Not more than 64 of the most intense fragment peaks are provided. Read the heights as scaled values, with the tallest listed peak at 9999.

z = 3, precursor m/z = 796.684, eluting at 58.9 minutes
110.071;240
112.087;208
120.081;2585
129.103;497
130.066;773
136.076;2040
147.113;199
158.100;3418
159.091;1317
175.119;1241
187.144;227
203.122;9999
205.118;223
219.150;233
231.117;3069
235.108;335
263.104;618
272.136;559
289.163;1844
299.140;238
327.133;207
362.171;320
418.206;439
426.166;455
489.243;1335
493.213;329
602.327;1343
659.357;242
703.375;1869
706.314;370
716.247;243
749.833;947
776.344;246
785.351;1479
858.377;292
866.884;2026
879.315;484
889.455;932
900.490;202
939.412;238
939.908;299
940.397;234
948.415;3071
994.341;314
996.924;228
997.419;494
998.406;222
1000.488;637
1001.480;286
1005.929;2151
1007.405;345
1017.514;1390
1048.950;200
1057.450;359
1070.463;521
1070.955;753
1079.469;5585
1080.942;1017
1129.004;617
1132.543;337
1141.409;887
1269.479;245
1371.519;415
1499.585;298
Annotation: [(112.087, "imm(R-NH3)"), (120.081, "imm(F)"), (136.076, "imm(Y)"), (159.091, "imm(W)"), (175.119, "y1"), (203.122, "a2"), (231.117, "b2"), (235.108, "internal YA"), (263.104, "internal FD"), (272.136, "y2-NH3"), (289.163, "y2"), (299.140, "internal YY-CO"), (327.133, "internal YY"), (362.171, "internal VFD"), (418.206, "y3"), (426.166, "internal FDY"), (489.243, "y4"), (493.213, "b4"), (602.327, "y5"), (703.375, "y6"), (706.314, "y12²⁺"), (749.833, "y13²⁺"), (776.344, "y14-H2O²⁺"), (785.351, "y14²⁺"), (858.377, "y15-NH3²⁺"), (866.884, "y15²⁺"), (889.455, "y7"), (939.412, "y16-H2O²⁺"), (939.908, "y16-NH3²⁺"), (948.415, "y16²⁺"), (996.924, "y17-H2O²⁺"), (997.419, "y17-NH3²⁺"), (1000.488, "y8-NH3"), (1005.929, "y17²⁺"), (1017.514, "y8"), (1070.463, "y18-H2O²⁺"), (1070.955, "y18-NH3²⁺"), (1079.469, "y18²⁺"), (1129.004, "y19²⁺"), (1132.543, "y9"), (1371.519, "b12"), (1499.585, "b13")]
Possible sequences: {"MVFDYYASGAEDQWTLAENR + a sodium ion in place of a proton (+21.982 Da) (site open)": "highly likely, 90%"}
Neutral mass: 2387.030 Da

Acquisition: Proteins were proteolysed with trypsin. Fragmentation = HCD.